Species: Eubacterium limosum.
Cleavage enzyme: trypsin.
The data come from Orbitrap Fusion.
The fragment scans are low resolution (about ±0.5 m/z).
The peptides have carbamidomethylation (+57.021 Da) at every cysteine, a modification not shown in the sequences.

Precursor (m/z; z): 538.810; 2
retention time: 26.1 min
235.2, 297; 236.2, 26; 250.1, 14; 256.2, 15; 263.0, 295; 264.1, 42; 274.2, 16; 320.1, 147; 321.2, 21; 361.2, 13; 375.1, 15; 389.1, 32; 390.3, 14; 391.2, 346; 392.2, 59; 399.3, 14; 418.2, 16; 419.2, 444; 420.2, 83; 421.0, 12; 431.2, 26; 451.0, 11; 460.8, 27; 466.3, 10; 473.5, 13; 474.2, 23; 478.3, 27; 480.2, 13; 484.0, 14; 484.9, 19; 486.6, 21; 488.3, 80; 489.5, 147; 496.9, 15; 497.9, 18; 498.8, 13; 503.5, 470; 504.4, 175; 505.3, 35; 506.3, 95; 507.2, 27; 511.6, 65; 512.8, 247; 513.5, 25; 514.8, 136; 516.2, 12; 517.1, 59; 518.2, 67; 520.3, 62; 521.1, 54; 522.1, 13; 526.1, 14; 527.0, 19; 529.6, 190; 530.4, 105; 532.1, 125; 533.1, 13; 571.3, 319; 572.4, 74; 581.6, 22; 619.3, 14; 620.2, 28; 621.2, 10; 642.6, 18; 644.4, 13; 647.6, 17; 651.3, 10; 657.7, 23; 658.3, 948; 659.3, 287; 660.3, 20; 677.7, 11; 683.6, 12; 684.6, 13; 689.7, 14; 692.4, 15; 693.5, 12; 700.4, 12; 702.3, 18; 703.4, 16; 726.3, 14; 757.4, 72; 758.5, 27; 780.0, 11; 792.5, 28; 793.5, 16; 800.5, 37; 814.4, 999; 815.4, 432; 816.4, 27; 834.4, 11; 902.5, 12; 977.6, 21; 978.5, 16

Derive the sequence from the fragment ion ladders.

Taking the precursor at m/z 538.810 with its charge of 2+, we get a neutral mass of 1075.605 Da.

Stepping through the y ions from the C-terminus, beginning from water plus a proton (19.018):
y? 474.2: +455.2 = an unresolved gap
y? 571.3: +97.1 = P
y? 658.3: +87.0 = S
y? 757.4: +99.1 = V
y? 814.4: +57.0 = G
y? 977.6: +163.2 = Y
From the last y ion up to MH+: 99.0 = V

Take a proton (1.007) as the start and read the b series from the N-terminus:
b2 263.0: +262.0 = a gap, perhaps D + F, or D + M(+15.99), or M + M, or V + Y
b3 320.1: +57.1 = G
b4 419.2: +99.1 = V
b5 506.3: +87.1 = S

That gives VYGVSP[gap 455.2]; these steps do not settle the rest.

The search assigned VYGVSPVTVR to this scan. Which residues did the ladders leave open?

VTVR weighs 455.286, for the gap of 455.2.
Calculated mass 1075.603 Da; observed 1075.605 Da.

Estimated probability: 0.99
Peak identities: 235.2 [a2+], 263.0 [b2+], 320.1 [b3+], 391.2 [a4+], 419.2 [b4+], 420.2 [b4+ isotope], 474.2 [y4+], 488.3 [b5-H2O+], 489.5 [y9++], 506.3 [b5+], 507.2 [b5+ isotope], 529.6 [precursor-H2O++], 571.3 [y5+], 572.4 [y5+ isotope], 658.3 [y6+], 659.3 [y6+ isotope], 757.4 [y7+], 758.5 [y7+ isotope], 814.4 [y8+], 815.4 [y8+ isotope], 977.6 [y9+], 978.5 [y9+ isotope]